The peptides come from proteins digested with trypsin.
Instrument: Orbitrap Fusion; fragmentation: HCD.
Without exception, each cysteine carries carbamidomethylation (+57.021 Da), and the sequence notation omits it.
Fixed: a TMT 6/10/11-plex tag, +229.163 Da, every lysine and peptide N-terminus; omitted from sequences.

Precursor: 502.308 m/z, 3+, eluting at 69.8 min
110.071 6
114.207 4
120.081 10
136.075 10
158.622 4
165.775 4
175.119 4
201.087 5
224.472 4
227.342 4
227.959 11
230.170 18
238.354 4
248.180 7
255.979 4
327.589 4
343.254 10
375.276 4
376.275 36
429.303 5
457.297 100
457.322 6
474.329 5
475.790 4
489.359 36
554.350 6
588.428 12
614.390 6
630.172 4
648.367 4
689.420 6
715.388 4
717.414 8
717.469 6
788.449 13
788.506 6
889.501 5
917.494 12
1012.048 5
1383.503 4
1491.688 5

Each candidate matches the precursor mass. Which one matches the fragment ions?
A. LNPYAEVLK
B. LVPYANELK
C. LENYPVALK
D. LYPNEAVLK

LNPYAEVLK, labeled A. b and y ions that find a matching peak: 11 for A, 3 for B, 3 for C and 7 for D.

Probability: 0.99
Peak identities: 376.28 y1 | 489.36 y2 | 588.43 y3 | 717.47 y4 | 788.51 y5 | 343.25 b1 | 457.30 b2 | 554.35 b3 | 717.41 b4 | 788.45 b5 | 917.49 b6 | 429.30 a2 | 689.42 a4 | 889.50 a6 | 201.09 int AE | 136.08 immonium Y | 230.17 cleaved tag